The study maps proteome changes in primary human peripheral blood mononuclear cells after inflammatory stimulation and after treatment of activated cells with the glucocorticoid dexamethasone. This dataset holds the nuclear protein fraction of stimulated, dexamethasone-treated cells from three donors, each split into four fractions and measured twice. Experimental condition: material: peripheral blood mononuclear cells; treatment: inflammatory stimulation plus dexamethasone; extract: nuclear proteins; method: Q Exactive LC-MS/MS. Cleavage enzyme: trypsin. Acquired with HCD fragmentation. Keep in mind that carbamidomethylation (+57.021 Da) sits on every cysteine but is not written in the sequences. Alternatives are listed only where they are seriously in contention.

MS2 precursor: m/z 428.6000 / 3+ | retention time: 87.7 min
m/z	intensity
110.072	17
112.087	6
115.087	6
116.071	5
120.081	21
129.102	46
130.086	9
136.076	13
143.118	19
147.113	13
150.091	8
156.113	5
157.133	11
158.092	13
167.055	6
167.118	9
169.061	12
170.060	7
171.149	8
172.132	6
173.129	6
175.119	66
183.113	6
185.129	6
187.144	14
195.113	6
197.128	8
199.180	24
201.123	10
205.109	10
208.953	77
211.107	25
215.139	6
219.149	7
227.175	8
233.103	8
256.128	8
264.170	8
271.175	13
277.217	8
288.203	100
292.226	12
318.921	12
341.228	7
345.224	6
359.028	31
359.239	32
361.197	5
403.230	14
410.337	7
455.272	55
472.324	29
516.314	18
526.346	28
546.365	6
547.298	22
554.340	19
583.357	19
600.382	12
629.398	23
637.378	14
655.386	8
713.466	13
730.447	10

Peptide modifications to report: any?
No, nothing to report.

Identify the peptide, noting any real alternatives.
1. RIANVTLIDLR (confidence 0.99)

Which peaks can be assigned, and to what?
immonium R-NH3 = 112.087; y1-NH3 = 158.092; y1 = 175.119; y2-NH3 = 271.175; y2 = 288.203; b3 = 341.228; y3 = 403.230; b4 = 455.272; y4 = 516.314; a5 = 526.346; b5 = 554.340; y5 = 629.398; b6-H2O = 637.378; b6 = 655.386; y6 = 730.447

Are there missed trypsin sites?
1 in total, after R1.

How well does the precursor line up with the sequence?
Against the calculated m/z of 428.5980, the error is +4.7 ppm.